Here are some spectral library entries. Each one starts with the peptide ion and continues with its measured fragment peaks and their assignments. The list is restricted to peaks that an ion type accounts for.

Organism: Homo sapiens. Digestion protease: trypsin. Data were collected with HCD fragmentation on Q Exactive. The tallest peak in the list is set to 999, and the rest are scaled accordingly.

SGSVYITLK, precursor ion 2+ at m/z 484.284
productMz 72.0817 | int 584 | annotation immonium V
productMz 84.0818 | int 194 | annotation immonium K-NH3
productMz 86.0975 | int 999 | annotation immonium L/I
productMz 117.0670 | int 165 | annotation a2+
productMz 129.1038 | int 267 | annotation y1-H2O+
productMz 130.0872 | int 118 | annotation y1-NH3+
productMz 136.0777 | int 201 | annotation immonium Y
productMz 145.0627 | int 317 | annotation b2+
productMz 147.1147 | int 262 | annotation y1+
productMz 159.1163 | int 184 | annotation SV-CO internal
productMz 169.0991 | int 56 | annotation SV-H2O internal
productMz 187.1097 | int 68 | annotation SV internal
productMz 187.1470 | int 52 | annotation IT-CO internal
productMz 214.0840 | int 102 | annotation b3-H2O+
productMz 215.1413 | int 85 | annotation IT internal
productMz 232.0965 | int 151 | annotation b3+
productMz 260.1997 | int 95 | annotation y2+
productMz 313.1556 | int 55 | annotation b4-H2O+
productMz 361.2508 | int 192 | annotation y3+
productMz 378.2076 | int 55 | annotation YIT internal
productMz 474.3392 | int 98 | annotation y4+
productMz 637.4006 | int 423 | annotation y5+
productMz 823.5091 | int 80 | annotation y7+
Confidence: 99%

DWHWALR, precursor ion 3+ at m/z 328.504
productMz 86.0974 | int 220 | annotation immonium L/I
productMz 88.0405 | int 714 | annotation a1+
productMz 110.0727 | int 538 | annotation immonium H
productMz 158.0934 | int 70 | annotation y1-NH3+
productMz 159.0937 | int 531 | annotation immonium W
productMz 175.1214 | int 320 | annotation y1+
productMz 264.6544 | int 189 | annotation y4-NH3++
productMz 271.1799 | int 49 | annotation y2-NH3+
productMz 274.1229 | int 110 | annotation a2+
productMz 288.2058 | int 461 | annotation y2+
productMz 341.6970 | int 999 | annotation y5++
productMz 359.2456 | int 513 | annotation y3+
productMz 426.2220 | int 187 | annotation y6-NH3++
productMz 434.7392 | int 46 | annotation y6++
productMz 439.1787 | int 47 | annotation b3+
productMz 545.3257 | int 605 | annotation y4+
Confidence: 99%